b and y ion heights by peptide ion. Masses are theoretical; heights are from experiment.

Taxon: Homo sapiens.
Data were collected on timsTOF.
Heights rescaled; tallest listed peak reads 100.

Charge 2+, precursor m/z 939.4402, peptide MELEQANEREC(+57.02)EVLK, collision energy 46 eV
• 260.197 (65.9) <y2>
• 374.174 (100.0) <b3>
• 631.276 (89.4) <b5>
• 648.339 (49.4) <y5>
• 816.356 (37.6) <b7>
• 933.482 (57.7) <y7>
• 1375.663 (11.8) <y11>

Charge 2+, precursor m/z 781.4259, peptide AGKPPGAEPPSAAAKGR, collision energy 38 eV
• 257.161 (76.8) <b3>
• 354.214 (92.7) <b4>
• 708.367 (100.0) <b8>
• 854.484 (26.8) <y9>
• 983.527 (53.7) <y10>
• 1208.638 (81.7) <y13>
• 1305.691 (64.6) <y14>

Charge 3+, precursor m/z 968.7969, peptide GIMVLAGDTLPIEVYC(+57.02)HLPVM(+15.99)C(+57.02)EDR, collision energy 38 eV
• 302.153 (60.9) <b3>
• 401.222 (100.0) <b4>
• 514.306 (37.5) <b5>
• 585.343 (70.3) <b6>
• 642.364 (43.8) <b7>
• 757.391 (72.7) <b8>
• 797.844 (35.9) <y12^2+>
• 858.439 (55.5) <b9>
• 922.376 (45.3) <y7>
• 967.434 (53.1) <y15^2+>
• 1074.500 (56.2) <y17^2+>
• 1132.013 (42.2) <y18^2+>
• 1160.524 (68.0) <y19^2+>
• 1196.042 (60.9) <y20^2+>
• 1252.585 (57.8) <y21^2+>
• 1302.119 (48.4) <y22^2+>

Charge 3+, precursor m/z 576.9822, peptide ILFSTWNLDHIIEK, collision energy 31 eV
• 502.324 (60.0) <y4>
• 584.311 (15.9) <y9^2+>
• 639.382 (66.9) <y5>
• 678.351 (64.8) <y11^2+>
• 751.886 (54.5) <y12^2+>
• 754.409 (33.1) <y6>
• 808.428 (33.8) <y13^2+>
• 867.493 (98.6) <y7>
• 981.536 (46.9) <y8>
• 1167.616 (100.0) <y9>
• 1227.616 (60.7) <b10>
• 1268.663 (6.2) <y10>
• 1340.700 (38.6) <b11>

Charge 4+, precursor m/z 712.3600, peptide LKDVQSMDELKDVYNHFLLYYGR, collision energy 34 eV
• 242.186 (85.2) <b2>
• 558.267 (75.9) <y4>
• 591.806 (47.2) <y9^2+>
• 671.351 (40.7) <y5>
• 671.372 (42.6) <b6>
• 751.382 (100.0) <b13^2+>
• 780.386 (90.7) <y12^2+>
• 784.435 (16.7) <y6>
• 802.413 (30.6) <b7>
• 844.433 (88.9) <y13^2+>
• 889.935 (52.8) <b15^2+>
• 917.440 (20.4) <b8>
• 931.504 (24.1) <y7>
• 1023.010 (81.5) <y16^2+>
• 1046.482 (78.7) <b9>
• 1159.566 (55.6) <b10>

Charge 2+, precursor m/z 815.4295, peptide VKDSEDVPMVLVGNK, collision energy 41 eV
• 228.171 (59.7) <b2>
• 318.177 (79.8) <y3>
• 343.198 (94.7) <b3>
• 417.246 (100.0) <y4>
• 430.230 (44.7) <b4>
• 530.330 (53.5) <y5>
• 559.272 (68.4) <b5>
• 629.398 (59.7) <y6>
• 674.299 (71.9) <b6>
• 773.368 (80.7) <b7>
• 857.491 (41.2) <y8>
• 870.420 (47.4) <b8>
• 956.560 (65.8) <y9>
• 1001.461 (75.4) <b9>
• 1100.529 (53.5) <b10>
• 1287.661 (82.5) <y12>
• 1312.682 (60.5) <b12>
• 1402.688 (35.1) <y13>

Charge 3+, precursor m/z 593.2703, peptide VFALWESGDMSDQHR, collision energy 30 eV
• 247.144 (70.0) <b2>
• 318.181 (72.7) <b3>
• 440.236 (55.5) <y3>
• 516.712 (86.4) <y9^2+>
• 555.263 (60.0) <y4>
• 617.345 (58.2) <b5>
• 642.295 (54.5) <y5>
• 674.273 (100.0) <y11^2+>
• 730.815 (89.1) <y12^2+>
• 766.333 (8.2) <y13^2+>
• 773.336 (22.7) <y6>
• 888.363 (9.1) <y7>
• 945.384 (30.0) <y8>
• 1032.416 (68.2) <y9>
• 1161.459 (23.6) <y10>

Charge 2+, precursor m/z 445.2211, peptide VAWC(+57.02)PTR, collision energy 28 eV
• 373.219 (47.7) <y3>
• 517.223 (44.7) <b4>
• 533.250 (69.7) <y4>
• 614.276 (22.0) <b5>
• 719.329 (75.0) <y5>
• 790.366 (100.0) <y6>

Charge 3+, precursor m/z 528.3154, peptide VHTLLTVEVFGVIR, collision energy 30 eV
• 338.182 (56.9) <b3>
• 444.293 (75.0) <y4>
• 447.258 (42.2) <b8^2+>
• 451.266 (66.4) <b4>
• 564.350 (100.0) <b5>
• 591.361 (81.9) <y5>
• 648.372 (34.5) <b12^2+>
• 665.398 (68.9) <b6>
• 690.430 (35.4) <y6>
• 764.466 (46.6) <b7>
• 819.472 (50.9) <y7>
• 893.509 (75.0) <b8>
• 918.541 (40.5) <y8>

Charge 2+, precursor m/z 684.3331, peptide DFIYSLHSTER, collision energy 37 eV
• 263.103 (29.9) <b2>
• 376.187 (94.9) <b3>
• 405.209 (41.4) <y3>
• 492.241 (78.3) <y4>
• 539.250 (20.4) <b4>
• 626.282 (57.3) <b5>
• 629.300 (62.4) <y5>
• 739.366 (31.8) <b6>
• 742.384 (93.0) <y6>
• 829.416 (100.0) <y7>
• 992.480 (80.3) <y8>
• 1105.564 (27.4) <y9>

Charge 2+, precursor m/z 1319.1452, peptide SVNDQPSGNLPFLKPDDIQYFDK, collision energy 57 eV
• 301.151 (52.9) <b3>
• 409.208 (83.9) <y3>
• 416.178 (93.1) <b4>
• 544.236 (74.7) <b5>
• 572.271 (87.4) <y4>
• 700.330 (64.4) <y5>
• 813.414 (47.1) <y6>
• 928.441 (48.3) <y7>
• 1012.469 (17.2) <b10>
• 1140.521 (88.5) <y9>
• 1268.616 (100.0) <y10>
• 1369.675 (26.4) <b13>

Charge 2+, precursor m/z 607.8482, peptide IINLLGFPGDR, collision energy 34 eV
• 341.218 (57.1) <b3>
• 444.220 (51.4) <y4>
• 454.302 (26.0) <b4>
• 648.310 (100.0) <y6>
• 761.394 (21.5) <y7>
• 874.478 (25.4) <y8>
• 988.521 (5.1) <y9>

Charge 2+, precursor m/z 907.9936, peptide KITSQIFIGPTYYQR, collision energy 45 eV
• 303.178 (42.8) <y2>
• 343.234 (58.7) <b3>
• 558.325 (38.1) <b5>
• 629.304 (42.1) <y4>
• 671.409 (23.8) <b6>
• 818.477 (43.7) <b7>
• 827.405 (66.7) <y6>
• 884.426 (100.0) <y7>
• 931.561 (7.9) <b8>
• 988.583 (27.0) <b9>
• 997.510 (45.2) <y8>
• 1144.579 (45.2) <y9>
• 1257.663 (57.1) <y10>
• 1512.810 (7.1) <b13>